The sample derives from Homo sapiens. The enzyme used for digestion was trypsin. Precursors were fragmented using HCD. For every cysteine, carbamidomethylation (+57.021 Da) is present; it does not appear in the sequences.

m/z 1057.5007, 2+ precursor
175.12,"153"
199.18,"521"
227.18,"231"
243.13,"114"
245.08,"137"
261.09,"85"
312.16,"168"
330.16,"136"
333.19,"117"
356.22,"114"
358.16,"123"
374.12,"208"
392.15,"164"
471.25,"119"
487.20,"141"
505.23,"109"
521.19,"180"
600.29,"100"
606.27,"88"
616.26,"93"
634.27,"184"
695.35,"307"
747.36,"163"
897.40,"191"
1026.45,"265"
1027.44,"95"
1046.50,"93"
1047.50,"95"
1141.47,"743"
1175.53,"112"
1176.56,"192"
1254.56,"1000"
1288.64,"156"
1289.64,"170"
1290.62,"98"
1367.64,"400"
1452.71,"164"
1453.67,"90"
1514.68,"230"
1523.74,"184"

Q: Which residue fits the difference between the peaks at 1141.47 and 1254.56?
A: Subtraction gives 113.09, which matches the residue mass of leucine or isoleucine (L/I) (113.08).

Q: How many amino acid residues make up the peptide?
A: It contains 18 residues.

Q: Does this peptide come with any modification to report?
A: None to report.

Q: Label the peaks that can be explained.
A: 175.12 y1; 199.18 a2; 227.18 b2; 243.13 int(IE); 245.08 int(ED); 333.19 y3; 356.22 b3; 358.16 int(IED); 374.12 int(EDE); 392.15 int(DEF); 471.25 b4; 487.20 int(IEDE); 505.23 int(DEFI); 521.19 int(EDEF); 600.29 b5; 695.35 y6; 747.36 b6; 897.40 y8; 1026.45 y9; 1141.47 y10; 1254.56 y11; 1367.64 y12

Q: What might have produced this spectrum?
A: LIEDEFIIDESDQSFASR (almost certain, 99%)

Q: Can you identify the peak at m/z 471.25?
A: Peak m/z 471.25 -> b4: the first 4 residues (LIED), charge 1+.

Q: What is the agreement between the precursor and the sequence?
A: Theoretical m/z 1057.4998; mass error +0.8 ppm.